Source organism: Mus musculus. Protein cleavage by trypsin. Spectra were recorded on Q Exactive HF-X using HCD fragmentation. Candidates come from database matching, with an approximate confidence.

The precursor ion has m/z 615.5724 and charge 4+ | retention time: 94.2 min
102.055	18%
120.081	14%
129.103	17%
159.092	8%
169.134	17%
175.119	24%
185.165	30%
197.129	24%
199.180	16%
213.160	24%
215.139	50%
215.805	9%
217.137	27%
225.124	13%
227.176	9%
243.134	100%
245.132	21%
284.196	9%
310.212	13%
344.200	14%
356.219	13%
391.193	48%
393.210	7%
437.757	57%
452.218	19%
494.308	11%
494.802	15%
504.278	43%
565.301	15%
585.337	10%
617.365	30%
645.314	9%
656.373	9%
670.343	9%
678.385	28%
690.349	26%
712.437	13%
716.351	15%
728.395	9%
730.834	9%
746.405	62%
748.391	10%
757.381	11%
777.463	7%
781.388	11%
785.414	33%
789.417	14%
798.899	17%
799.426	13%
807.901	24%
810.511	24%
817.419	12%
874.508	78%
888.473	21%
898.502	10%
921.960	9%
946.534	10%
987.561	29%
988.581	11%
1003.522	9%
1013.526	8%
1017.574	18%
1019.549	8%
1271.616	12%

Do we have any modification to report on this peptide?
No modifications to list.

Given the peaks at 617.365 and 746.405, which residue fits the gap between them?
The two peaks differ by 129.040; this matches glutamate (E), residue mass 129.043.

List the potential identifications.
- VSRLEAELDEEKNTVELLTDR (0.99)

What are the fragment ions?
102.055 [imm. E] | 175.119 [y1+] | 391.193 [y3+] | 393.210 [b7++] | 504.278 [y4+] | 585.337 [b5+] | 617.365 [y5+] | 656.373 [b6+] | 728.395 [y6-H2O+] | 746.405 [y6+] | 757.381 [b13++] | 781.388 [y13++] | 785.414 [b7+] | 798.899 [b14-H2O++] | 807.901 [b14++] | 898.502 [b8+] | 921.960 [b16++] | 1013.526 [b9+] | 1271.616 [b11+]
Further peaks fit a co-eluting peptide: ELLPVLISAM(+15.99)K [z=2] - 243.134 [b2+] | 356.219 [b3+] | 452.218 [y4+] | 565.301 [y5+] | 678.385 [y6+] | 874.508 [y8+]